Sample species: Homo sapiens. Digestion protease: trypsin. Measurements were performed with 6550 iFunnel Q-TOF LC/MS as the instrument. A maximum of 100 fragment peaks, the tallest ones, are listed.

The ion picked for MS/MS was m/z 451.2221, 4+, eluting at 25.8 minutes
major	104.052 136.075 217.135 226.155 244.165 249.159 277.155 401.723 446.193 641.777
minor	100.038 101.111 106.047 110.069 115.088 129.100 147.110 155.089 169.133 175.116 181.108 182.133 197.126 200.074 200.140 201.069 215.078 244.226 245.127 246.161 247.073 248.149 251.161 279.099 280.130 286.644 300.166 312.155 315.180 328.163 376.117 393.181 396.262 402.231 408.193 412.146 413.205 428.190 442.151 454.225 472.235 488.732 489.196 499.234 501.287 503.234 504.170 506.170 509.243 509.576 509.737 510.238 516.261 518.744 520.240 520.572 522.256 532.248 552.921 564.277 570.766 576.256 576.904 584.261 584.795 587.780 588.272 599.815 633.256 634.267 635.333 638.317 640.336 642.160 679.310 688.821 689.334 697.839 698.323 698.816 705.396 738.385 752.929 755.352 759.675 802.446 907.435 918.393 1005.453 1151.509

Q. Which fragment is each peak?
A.
147.110 y1
244.165 y2
522.256 y4
635.333 y5
640.336 y11++
697.839 y12++
509.243 y13+++
277.155 b2
408.193 b3
584.261 b10++
520.240 b13+++
226.155 y2-H2O
688.821 y12-H2O++
689.334 y12-NH3++
634.267 b5-H2O
249.159 a2
247.073 int MD
279.099 int YD
376.117 int MDE
104.052 immonium M
110.069 immonium H
136.075 immonium Y
520.572 b13+++ 13C

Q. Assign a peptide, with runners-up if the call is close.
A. {"YLMDEGAHLHIYDPK": "99%"}

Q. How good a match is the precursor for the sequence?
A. theoretical_mz=451.2199; error=+4.9 ppm.

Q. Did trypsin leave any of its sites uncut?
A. Missed sites: 0.